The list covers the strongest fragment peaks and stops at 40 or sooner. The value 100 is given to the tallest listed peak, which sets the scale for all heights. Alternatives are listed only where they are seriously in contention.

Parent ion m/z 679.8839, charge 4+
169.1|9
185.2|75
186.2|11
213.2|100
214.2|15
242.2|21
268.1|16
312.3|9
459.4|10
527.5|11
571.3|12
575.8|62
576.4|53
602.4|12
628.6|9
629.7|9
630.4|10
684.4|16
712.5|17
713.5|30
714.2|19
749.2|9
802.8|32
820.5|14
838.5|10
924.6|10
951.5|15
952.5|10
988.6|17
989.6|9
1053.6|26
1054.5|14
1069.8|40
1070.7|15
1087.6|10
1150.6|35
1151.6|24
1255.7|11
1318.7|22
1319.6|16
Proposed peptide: unidentified

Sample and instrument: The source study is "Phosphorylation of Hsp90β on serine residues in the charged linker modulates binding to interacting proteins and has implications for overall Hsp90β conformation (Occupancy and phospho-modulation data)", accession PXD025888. organism=Homo sapiens. Note that the instrument was Orbitrap Fusion. Low-resolution MS/MS; allow 0.5 m/z on fragment masses.